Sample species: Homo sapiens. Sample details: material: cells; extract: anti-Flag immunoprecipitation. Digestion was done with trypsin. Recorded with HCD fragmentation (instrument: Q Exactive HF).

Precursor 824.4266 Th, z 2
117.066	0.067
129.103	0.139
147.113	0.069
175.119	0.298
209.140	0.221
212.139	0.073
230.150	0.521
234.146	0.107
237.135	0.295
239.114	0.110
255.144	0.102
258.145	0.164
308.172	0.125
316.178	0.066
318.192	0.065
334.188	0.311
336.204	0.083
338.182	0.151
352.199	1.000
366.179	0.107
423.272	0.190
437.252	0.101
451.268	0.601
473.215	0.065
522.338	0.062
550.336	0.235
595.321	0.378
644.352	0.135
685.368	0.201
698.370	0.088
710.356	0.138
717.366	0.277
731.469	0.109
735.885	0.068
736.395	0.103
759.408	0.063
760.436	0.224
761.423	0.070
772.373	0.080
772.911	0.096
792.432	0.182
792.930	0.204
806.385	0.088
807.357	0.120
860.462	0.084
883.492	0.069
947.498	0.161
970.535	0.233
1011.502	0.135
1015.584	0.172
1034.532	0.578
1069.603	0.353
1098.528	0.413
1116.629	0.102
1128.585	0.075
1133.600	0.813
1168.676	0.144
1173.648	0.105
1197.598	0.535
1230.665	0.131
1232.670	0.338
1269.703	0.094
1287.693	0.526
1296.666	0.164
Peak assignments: y1 = 175.12; b3-H2O = 334.19; int HVV = 336.20; int THV = 338.18; b3 = 352.20; a4 = 423.27; int THVV = 437.25; b4 = 451.27; a5 = 522.34; b5 = 550.34; y13-CH4SO^2 = 685.37; y13^2 = 717.37; p-CH4SO^2 = 792.43; p-CH4SO^2 isotope = 792.93; y7-NH3 = 806.39; y8-CH4SO = 860.46; y9-CH4SO = 947.50; y9 = 1011.50; y10-CH4SO = 1034.53; y10 = 1098.53; y11-CH4SO = 1133.60; y11 = 1197.60; y12-CH4SO = 1232.67; y12 = 1296.67
Ranked matches:
- ITHVVSSTM(+15.99)M(+15.99)AGLLR (90%)
Precursor mass error: -5.9 ppm | Share of listed intensity explained: 55% | Cleavages seen: 6 of 14 | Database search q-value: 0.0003 | Protein: SHC SH2 domain-binding protein 1 (SHCBP1, Q8NEM2) | Position in protein: 331-345 | Order not fixed by the main ion series: I1-T2, S7-L14